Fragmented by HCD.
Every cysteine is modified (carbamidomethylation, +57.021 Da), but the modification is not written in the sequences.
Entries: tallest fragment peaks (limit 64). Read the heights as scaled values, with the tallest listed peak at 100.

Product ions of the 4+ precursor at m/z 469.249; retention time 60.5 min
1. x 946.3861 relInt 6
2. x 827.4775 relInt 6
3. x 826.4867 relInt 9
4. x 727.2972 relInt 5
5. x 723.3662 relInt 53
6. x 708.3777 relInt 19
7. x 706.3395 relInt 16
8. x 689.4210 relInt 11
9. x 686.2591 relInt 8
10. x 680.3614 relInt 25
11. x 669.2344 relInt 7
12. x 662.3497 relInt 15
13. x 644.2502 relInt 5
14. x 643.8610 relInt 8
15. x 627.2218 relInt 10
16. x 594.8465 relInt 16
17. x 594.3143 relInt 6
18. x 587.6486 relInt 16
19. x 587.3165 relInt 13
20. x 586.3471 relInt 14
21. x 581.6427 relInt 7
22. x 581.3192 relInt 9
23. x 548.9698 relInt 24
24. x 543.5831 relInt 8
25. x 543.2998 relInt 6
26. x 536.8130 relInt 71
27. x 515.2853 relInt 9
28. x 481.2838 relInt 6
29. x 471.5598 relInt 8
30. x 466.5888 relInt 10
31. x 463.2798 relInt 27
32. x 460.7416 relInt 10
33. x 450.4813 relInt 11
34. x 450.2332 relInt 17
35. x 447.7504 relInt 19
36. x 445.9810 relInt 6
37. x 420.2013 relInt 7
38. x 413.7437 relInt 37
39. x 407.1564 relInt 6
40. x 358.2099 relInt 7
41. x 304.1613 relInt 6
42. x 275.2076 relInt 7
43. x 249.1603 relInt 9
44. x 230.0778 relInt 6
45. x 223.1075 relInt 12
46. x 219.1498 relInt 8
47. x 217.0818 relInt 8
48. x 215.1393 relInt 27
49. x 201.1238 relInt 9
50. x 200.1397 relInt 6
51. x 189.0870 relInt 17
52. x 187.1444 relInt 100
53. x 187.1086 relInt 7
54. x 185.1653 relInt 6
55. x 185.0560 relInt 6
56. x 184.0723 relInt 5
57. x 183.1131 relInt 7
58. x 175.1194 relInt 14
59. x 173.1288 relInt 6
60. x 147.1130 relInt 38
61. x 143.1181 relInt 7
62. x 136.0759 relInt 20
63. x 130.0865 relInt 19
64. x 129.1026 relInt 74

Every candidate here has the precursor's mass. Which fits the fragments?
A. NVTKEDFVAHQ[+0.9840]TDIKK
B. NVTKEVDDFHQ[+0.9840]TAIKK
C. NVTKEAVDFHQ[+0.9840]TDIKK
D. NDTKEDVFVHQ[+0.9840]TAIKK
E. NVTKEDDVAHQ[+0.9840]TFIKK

D, i.e. NDTKEDVFVHQ[+0.9840]TAIKK. Totals of matched b and y ions: 4 for A, 6 for B, 3 for C, 15 for D and 6 for E.

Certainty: confident
Peak assignments: y1-H2O+ 129.1026, y1-NH3+ 130.0865, y1+ 147.1130, b2+ 230.0778, y2+ 275.2076, y9+++ 358.2099, y7++ 413.7437, y8++ 463.2798, y13+++ 515.2853, y9++ 536.8130, y14+++ 548.9698, y10++ 586.3471, y15+++ 587.3165, y15+++ isotope 587.6486, y11++ 643.8610, b6-NH3+ 686.2591, y6+ 689.4210, y12++ 708.3777, y7+ 826.4867